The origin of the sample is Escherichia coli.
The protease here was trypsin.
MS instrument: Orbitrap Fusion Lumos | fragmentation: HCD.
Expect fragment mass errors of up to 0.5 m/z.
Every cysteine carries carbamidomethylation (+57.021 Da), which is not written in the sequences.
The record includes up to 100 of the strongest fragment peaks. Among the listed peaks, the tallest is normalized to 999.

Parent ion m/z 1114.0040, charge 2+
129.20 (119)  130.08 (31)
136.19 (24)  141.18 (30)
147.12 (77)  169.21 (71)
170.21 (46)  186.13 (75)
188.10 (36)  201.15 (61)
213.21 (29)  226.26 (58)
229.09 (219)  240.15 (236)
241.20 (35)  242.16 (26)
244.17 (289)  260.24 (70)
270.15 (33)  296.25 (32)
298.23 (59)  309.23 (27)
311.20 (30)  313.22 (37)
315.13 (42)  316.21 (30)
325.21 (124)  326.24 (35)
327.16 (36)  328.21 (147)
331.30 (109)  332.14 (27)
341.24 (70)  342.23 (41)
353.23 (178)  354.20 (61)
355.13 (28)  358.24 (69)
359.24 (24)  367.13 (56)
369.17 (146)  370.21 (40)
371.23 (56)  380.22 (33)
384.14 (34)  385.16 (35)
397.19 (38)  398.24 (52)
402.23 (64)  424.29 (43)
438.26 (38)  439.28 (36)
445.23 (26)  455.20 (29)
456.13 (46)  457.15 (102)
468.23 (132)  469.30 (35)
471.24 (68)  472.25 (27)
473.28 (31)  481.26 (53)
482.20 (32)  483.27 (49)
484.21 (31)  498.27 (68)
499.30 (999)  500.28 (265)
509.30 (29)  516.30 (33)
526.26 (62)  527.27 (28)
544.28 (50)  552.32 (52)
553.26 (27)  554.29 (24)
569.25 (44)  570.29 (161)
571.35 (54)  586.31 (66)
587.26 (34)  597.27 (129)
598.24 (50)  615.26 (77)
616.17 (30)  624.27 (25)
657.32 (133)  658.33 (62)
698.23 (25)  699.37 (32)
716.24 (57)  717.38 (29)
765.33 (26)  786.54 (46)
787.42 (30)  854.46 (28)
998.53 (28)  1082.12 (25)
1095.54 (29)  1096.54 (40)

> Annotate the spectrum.
147.12 -> y(1) +K, 244.17 -> y(2) +P, 358.24 -> y(3) +N, 471.24 -> y(4) +L, 586.31 -> y(5) +D, 186.13 -> b(2) +AN, 315.13 -> b(3) +E, 402.23 -> b(4) +S, 473.28 -> b(5) +A, 716.24 -> b(7) +KD, 129.20 -> y(1)-H2O, 384.14 -> b(4)-H2O, 385.16 -> b(4)-NH3, 455.20 -> b(5)-H2O, 456.13 -> b(5)-NH3, 698.23 -> b(7)-H2O, 445.23 -> a(5), 359.24 -> y(3) isotope, 472.25 -> y(4) isotope, 717.38 -> b(7) isotope

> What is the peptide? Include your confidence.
{"ANESAKDM[Oxidation]TCQEFIDLNPK": "very strong"}